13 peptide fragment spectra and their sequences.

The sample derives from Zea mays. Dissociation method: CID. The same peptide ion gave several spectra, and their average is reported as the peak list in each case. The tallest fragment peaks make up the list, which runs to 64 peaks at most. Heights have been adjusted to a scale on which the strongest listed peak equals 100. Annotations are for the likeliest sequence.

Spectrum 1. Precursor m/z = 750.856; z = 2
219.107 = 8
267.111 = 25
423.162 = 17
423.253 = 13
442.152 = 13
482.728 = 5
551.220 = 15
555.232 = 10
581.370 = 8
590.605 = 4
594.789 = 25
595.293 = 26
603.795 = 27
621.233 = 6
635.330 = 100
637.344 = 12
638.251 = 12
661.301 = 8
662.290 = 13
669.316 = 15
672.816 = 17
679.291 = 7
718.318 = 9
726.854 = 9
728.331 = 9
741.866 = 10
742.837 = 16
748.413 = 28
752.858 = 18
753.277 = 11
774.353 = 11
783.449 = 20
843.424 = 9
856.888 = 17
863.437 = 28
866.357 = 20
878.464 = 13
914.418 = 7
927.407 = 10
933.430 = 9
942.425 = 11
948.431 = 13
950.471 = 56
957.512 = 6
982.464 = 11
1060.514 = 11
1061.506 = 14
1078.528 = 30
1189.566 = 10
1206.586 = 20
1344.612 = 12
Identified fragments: y5 at 635.33, y8 at 950.47, y9 at 1078.53, y6 at 748.41, y7 at 863.44, y10^2 at 603.80, y10-H2O^2 isotope at 595.29, a2 at 267.11, y10-H2O^2 at 594.79, y10 at 1206.59, b7 at 866.36, b3 at 423.16, b4 at 551.22, y11^2 at 669.32, y9-NH3 at 1061.51, y3 at 423.25, b5 at 638.25, b6 at 753.28, y9-H2O at 1060.51, y10-NH3 at 1189.57
Match: YMQQSDIPDYLK
Estimated probability: 0.99
Share of listed intensity explained: 61%

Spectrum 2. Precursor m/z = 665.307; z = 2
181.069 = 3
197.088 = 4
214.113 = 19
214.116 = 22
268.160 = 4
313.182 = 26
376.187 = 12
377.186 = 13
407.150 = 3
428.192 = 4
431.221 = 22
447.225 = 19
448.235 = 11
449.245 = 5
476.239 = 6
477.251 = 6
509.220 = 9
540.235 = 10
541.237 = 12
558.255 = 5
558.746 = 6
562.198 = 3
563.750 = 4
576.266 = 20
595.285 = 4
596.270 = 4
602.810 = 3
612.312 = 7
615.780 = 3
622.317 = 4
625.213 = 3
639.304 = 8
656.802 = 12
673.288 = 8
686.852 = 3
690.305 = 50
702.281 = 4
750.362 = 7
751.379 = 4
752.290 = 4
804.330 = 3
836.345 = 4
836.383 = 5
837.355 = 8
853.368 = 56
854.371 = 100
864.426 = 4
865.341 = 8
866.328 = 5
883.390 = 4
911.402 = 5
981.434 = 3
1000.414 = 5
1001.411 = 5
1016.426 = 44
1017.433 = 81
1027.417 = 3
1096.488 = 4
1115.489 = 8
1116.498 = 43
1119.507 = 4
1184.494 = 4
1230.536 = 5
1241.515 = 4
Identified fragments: y8 at 854.37, y9 at 1017.43, y10 at 1116.50, b3 at 313.18, b2 at 214.12, y6 at 576.27, y5 at 447.23, p-NH3^2 at 656.80, y4 at 376.19, y5 isotope at 448.24, int. NVYY at 540.24, y9^2 at 509.22, y7-H2O at 673.29, y8-NH3 at 837.36, b7-H2O at 865.34, b5 at 639.30, y10^2 at 558.75, b4 at 476.24, y5 2nd isotope at 449.25, y9-NH3 isotope at 1001.41, y9-NH3 at 1000.41, y6-H2O at 558.26, b7-NH3 at 866.33, y11 at 1230.54, b2-NH3 at 197.09, b7 at 883.39, y8-H2O at 836.35, y11^2 at 615.78
Match: VNVYYN(deam)EASGGR
Estimated probability: 0.99
Share of listed intensity explained: 57%

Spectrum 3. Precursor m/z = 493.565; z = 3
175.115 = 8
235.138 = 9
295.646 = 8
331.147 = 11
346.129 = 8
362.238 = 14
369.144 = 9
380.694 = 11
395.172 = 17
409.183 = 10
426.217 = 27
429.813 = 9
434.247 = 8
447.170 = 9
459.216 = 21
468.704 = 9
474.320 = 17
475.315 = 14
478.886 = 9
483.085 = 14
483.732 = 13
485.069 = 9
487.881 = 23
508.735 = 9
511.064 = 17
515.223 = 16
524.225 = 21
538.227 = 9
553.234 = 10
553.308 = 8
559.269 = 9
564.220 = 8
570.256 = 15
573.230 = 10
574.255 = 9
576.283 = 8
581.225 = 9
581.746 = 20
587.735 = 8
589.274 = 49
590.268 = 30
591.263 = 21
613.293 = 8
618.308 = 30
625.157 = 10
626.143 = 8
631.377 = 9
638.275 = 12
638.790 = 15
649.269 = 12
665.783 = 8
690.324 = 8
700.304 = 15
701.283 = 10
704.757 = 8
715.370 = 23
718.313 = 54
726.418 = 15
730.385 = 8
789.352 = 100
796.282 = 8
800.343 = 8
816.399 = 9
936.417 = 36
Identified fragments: y6 at 789.35, y5 at 718.31, y4 at 589.27, y7 at 936.42, y9^2 at 590.27, y3 at 426.22, p-NH3^3 at 487.88, y8-H2O^2 at 524.23, y9-NH3^2 at 581.75, y6^2 at 395.17, y5-H2O at 700.30, y10-NH3^2 at 638.28, y3-NH3 at 409.18, y5-NH3 at 701.28, y9-H2O^2 at 581.23, y7^2 at 468.70, y1 at 175.12, b5 at 690.32
Match: WLNEFAEYHNR
Estimated probability: 0.99
Share of listed intensity explained: 46%

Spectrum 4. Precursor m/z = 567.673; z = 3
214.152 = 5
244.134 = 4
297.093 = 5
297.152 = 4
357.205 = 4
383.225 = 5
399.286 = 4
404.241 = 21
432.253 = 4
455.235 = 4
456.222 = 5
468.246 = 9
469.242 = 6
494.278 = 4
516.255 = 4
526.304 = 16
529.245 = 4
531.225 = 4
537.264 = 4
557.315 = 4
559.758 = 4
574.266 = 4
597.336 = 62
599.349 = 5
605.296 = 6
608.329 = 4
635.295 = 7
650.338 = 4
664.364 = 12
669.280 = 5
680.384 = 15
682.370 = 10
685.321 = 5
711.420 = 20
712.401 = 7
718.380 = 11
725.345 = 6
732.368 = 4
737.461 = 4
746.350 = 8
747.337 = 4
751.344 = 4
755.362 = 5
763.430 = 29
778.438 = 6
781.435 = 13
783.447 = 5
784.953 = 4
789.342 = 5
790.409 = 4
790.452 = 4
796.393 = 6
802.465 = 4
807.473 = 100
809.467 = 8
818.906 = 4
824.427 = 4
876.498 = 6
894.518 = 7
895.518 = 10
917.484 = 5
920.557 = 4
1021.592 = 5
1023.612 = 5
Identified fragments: y7 at 807.47, y5 at 597.34, b8-H2O at 763.43, y7^2 at 404.24, y4 at 526.30, b7 at 680.38, b8 at 781.44, int. PEGAI at 468.25, b9 at 894.52, int. PIAT at 383.23, y8 at 920.56, y7-NH3 at 790.45
Match: VPEGAILTIPIATIHR
Estimated probability: 0.90
Share of listed intensity explained: 50%

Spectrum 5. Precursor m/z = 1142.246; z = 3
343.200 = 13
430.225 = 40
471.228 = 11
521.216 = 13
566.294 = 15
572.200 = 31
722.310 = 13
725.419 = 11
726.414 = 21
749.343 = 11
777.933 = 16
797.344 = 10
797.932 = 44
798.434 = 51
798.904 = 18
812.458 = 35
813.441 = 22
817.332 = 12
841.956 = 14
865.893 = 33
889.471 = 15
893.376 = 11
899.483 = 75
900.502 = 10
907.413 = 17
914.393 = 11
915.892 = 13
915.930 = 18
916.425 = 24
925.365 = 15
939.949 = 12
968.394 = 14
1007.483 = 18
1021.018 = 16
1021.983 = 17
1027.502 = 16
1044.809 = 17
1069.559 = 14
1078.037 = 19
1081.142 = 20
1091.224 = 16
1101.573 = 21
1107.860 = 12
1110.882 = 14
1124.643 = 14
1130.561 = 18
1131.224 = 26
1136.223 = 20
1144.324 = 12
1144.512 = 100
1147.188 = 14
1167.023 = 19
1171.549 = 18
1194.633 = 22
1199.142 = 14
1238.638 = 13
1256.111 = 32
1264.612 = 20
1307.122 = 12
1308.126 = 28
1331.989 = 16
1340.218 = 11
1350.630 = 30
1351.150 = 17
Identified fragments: y9 at 899.48, y16^2 isotope at 798.43, y16^2 at 797.93, y4 at 430.23, y8 at 812.46, b26^2 at 1350.63, b17^2 isotope at 916.43, y23^2 at 1194.63, y21^2 at 1101.57, p-H2O^3 at 1136.22, b17^2 at 915.93, b26^2 isotope at 1351.15, b17-NH3^2 at 907.41, b4 at 521.22, y3 at 343.20, b25^2 at 1307.12, y7 at 725.42, b8 at 893.38, b6 at 749.34, y9 isotope at 900.50
Match: YEDLLDGSGSSVHQIQTPIIEGSVSSPVVSAPR
Estimated probability: 0.90
Share of listed intensity explained: 37%

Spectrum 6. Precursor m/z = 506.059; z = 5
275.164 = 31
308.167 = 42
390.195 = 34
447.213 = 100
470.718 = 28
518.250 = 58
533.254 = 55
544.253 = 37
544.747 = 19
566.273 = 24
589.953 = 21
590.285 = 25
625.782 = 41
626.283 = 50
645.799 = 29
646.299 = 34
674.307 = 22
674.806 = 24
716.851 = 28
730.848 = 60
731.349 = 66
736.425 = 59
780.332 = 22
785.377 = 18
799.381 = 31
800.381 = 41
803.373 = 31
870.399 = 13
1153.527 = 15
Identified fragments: y5 at 447.21, b12^2 isotope at 731.35, b12^2 at 730.85, y6 at 518.25, b13^3 at 533.25, b10^2 isotope at 626.28, b3 at 308.17, b10^2 at 625.78, b9^2 at 544.25, y8 at 646.30, y4 at 390.20, b13^2 at 799.38, y3 at 275.16, b7 at 803.37, b8^2 at 470.72, b15^3 isotope at 590.29, b14^3 at 566.27, b11^2 isotope at 674.81, b11^2 at 674.31, int. PWPDHF at 780.33, b15^3 at 589.95, b9^2 isotope at 544.75
Match: VAHPWPDHFYPLHVALGAAGDGAK
Estimated probability: 0.99
Share of listed intensity explained: 81%

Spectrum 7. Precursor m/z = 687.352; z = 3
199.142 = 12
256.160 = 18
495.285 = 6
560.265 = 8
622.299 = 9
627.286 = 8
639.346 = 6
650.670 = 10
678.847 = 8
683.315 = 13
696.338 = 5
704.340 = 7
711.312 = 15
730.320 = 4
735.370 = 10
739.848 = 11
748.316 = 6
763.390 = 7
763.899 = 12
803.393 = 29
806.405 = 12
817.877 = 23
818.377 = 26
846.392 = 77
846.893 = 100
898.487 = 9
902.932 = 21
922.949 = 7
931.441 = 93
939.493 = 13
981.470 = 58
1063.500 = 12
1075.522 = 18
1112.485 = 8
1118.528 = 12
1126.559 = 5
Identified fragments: y17^2 isotope at 846.89, y19^2 at 931.44, y17^2 at 846.39, y9 at 981.47, y16^2 isotope at 818.38, y16^2 at 817.88, y18^2 at 902.93, b3 at 256.16, y10 at 1118.53, b2 at 199.14, y5-NH3 at 622.30, y6 at 696.34
Match: VVGIGGTAGMVHPSTGYMVAR
Estimated probability: 0.90
Share of listed intensity explained: 65%

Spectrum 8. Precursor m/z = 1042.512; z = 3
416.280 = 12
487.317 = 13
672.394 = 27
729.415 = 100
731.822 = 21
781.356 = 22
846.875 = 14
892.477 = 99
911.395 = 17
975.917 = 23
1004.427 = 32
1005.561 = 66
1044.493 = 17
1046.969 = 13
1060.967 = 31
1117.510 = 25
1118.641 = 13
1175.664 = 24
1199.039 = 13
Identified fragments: y8 at 729.42, y9 at 892.48, y10 at 1005.56, b18^2 at 1004.43, b19^2 at 1060.97, y7 at 672.39, b20^2 at 1117.51, y12 at 1175.66, b17^2 at 975.92, b14^2 at 781.36, b13^2 at 731.82, b16^2 at 911.40, b15^2 at 846.88, b21^2 at 1199.04, y11 at 1118.64, y5 at 487.32, y4 at 416.28
Match: VAPNMPQHQAC(cam)LDVMEEGILYGGQAGVLK
Estimated probability: 0.90
Share of listed intensity explained: 95%

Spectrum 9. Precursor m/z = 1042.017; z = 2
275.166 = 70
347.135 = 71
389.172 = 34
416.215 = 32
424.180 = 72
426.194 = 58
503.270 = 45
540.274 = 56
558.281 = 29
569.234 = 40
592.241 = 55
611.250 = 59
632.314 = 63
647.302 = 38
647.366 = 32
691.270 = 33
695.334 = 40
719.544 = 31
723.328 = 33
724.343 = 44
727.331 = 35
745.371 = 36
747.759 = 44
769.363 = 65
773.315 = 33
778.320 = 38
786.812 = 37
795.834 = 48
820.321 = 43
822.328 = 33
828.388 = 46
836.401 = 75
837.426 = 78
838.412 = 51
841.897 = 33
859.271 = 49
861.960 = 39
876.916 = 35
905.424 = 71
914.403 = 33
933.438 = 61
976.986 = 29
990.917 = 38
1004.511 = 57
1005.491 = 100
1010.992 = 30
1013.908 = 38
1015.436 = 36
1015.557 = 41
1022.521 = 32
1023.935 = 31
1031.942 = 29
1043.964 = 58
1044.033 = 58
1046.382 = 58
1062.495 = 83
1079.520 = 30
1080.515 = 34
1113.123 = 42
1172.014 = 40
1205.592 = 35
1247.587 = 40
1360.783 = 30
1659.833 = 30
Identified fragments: b7 at 836.40, b3 at 424.18, b8-H2O at 905.42, y3 at 275.17, y6 at 632.31, y9 at 933.44, b5-H2O at 592.24, y5 at 503.27, a6 at 695.33, y13 at 1247.59, b10 isotope at 1080.52, b6 at 723.33, b9 at 1022.52, y17 at 1659.83, b10 at 1079.52
Match: YLM(ox)GEILSVGADVSEVEAGK
Estimated probability: 0.90
Share of listed intensity explained: 26%

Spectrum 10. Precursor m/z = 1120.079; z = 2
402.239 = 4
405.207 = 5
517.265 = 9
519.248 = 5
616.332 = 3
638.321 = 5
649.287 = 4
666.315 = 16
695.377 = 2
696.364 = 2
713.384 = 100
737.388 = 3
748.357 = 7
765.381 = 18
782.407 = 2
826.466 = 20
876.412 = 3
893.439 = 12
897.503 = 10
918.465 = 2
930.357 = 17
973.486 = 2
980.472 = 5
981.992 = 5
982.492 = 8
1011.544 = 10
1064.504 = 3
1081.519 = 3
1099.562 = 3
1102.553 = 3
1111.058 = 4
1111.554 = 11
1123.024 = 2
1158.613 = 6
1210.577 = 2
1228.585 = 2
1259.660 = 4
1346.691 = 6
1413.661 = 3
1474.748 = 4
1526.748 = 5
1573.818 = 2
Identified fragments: y6 at 713.38, y7 at 826.47, b6 at 765.38, b5 at 666.32, b7 at 893.44, p-NH3^2 at 1111.55, y9 at 1011.54, y8 at 897.50, y4 at 517.27, y17^2 isotope at 982.49, b6-NH3 at 748.36, y12 at 1346.69, y10 at 1158.61, y17^2 at 981.99, a5 at 638.32, b4 at 519.25, b3 at 405.21, b13 at 1526.75, b8 at 980.47, y13 at 1474.75, b5-NH3 at 649.29, y11 at 1259.66, y3 at 402.24, p-H2O^2 at 1111.06, b9 at 1081.52, b7-NH3 at 876.41, a6 at 737.39, b12 at 1413.66, y5 at 616.33, b10-H2O at 1210.58, y17-NH3^2 at 973.49, b10 at 1228.59, y14 at 1573.82, y6-H2O at 695.38, y6-NH3 at 696.36
Match: YLQNFVQSTFNALPVDQVR
Estimated probability: 0.99
Share of listed intensity explained: 91%

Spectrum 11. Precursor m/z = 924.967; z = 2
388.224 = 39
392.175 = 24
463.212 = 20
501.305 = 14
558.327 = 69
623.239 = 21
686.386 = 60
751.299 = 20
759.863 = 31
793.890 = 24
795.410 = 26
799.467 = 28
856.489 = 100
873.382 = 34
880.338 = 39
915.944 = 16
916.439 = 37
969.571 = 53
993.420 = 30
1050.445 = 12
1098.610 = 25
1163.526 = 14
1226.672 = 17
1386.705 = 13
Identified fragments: y8 at 856.49, y5 at 558.33, y6 at 686.39, y9 at 969.57, b7 at 880.34, y3 at 388.22, p-NH3^2 at 916.44, b8 at 993.42, y7 at 799.47, y10 at 1098.61, b3 at 392.18, y14^2 at 793.89, b5 at 623.24, b6 at 751.30, b4 at 463.21, y11 at 1226.67, p-H2O^2 at 915.94, b10 at 1163.53, y4 at 501.31, y12 at 1386.71, b9 at 1050.45
Match: YVEAC(cam)QELGLQGINVR
Estimated probability: 0.99
Share of listed intensity explained: 88%

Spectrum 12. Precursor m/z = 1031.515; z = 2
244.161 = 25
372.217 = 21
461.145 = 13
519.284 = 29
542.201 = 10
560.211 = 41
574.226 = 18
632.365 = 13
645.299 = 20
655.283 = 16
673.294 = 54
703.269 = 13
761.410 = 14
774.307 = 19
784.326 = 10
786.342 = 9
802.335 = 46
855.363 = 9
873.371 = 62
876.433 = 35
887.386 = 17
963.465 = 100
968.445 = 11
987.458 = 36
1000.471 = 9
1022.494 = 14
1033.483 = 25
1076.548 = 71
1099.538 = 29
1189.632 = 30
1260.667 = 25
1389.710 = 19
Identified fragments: y8 at 963.47, y9 at 1076.55, b8 at 873.37, b6 at 673.29, b7 at 802.34, b5 at 560.21, y7 at 876.43, y10 at 1189.63, y4 at 519.28, b10 at 1099.54, y11 at 1260.67, y2 at 244.16, y3 at 372.22, a6 at 645.30, y12 at 1389.71, b6-H2O at 655.28, y6 at 761.41, p-H2O^2 at 1022.49, int. TDED at 461.15, y5 at 632.37, b9-H2O at 968.45, b5-H2O at 542.20, b7-H2O at 784.33, b8-H2O at 855.36
Match: VTDEDIEALLSDEIFQPK
Estimated probability: 0.99
Share of listed intensity explained: 83%

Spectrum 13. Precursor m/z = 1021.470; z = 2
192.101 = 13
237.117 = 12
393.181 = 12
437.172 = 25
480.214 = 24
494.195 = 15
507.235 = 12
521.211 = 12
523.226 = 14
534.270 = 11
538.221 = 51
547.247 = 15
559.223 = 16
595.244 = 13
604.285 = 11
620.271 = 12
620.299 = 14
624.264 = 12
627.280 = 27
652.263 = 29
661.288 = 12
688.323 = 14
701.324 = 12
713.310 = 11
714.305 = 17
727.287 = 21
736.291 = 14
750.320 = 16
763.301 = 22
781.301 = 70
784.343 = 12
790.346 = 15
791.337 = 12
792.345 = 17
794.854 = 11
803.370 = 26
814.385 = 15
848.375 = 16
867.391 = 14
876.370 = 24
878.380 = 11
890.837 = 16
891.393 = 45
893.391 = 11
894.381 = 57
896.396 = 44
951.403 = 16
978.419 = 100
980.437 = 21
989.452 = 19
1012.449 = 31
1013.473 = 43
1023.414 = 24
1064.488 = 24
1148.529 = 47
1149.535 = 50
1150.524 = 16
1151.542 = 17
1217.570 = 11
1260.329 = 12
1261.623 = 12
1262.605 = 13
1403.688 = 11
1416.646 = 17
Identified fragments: y8 at 978.42, b7 at 781.30, b8 at 894.38, b4 at 538.22, y10 isotope at 1149.54, y10 at 1148.53, y7 at 891.39, y16^2 at 896.40, p-H2O^2 at 1012.45, b6 at 652.26, y5 at 627.28, y15^2 at 803.37, b3 at 437.17, b8-H2O at 876.37, y4 at 480.21, b10 at 1064.49, b7-H2O at 763.30, p-CH4SO^2 at 989.45, b11 at 1151.54, y10 2nd isotope at 1150.52, b9 at 951.40, y6 at 790.35, b5 at 595.24, y11 isotope at 1262.61, a6 at 624.26, y3 at 393.18, y6 isotope at 791.34, y11 at 1261.62, y15-NH3^2 at 794.85
Match: YSWTGGEIGLSTYFSM(ox)AR
Estimated probability: 0.98
Share of listed intensity explained: 62%